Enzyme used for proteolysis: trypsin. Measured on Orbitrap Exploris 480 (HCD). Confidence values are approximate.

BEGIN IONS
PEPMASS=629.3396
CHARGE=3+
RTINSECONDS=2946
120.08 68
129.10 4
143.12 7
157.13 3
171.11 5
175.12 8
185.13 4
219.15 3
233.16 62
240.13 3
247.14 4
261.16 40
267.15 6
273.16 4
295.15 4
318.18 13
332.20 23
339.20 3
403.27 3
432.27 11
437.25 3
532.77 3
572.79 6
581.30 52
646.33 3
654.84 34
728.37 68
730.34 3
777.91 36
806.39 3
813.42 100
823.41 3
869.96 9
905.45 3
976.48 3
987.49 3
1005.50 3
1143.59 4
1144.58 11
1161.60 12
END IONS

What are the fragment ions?
y1+ +R (175.12), y3+ +TR (432.27), y6+ +FED (823.41), y9++ +AAV (532.77), y10+ +P (1161.60), y10++ (581.30), y11++ +F (654.84), y12++ +F (728.37), y13++ +V (777.91), y14++ +A (813.42), y15++ +L (869.96), b2+ +FL (261.16), b3+ +A (332.20), y6-NH3+ (806.39), y7-NH3+ (905.45), y8-NH3+ (976.48), y10-H2O+ (1143.59), y10-NH3+ (1144.58), y10-NH3++ (572.79), y11-NH3++ (646.33), a2+ (233.16), internal AV-CO (143.12), internal LA-CO (157.13), internal AV (171.11), internal LA (185.13), internal VF-CO (219.15), internal PAA (240.13), internal VF (247.14), internal FF-CO (267.15), internal FF (295.15), internal AVF (318.18), internal PAAV (339.20), imm. F (120.08)

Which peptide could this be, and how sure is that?
  FLAVFFPAAVFEDTRR: 99%

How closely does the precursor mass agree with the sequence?
Calculated m/z: 629.3368; error: +4.4 ppm.

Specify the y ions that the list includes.
y1, y3, y6, y9, y10, y11, y12, y13, y14 and y15.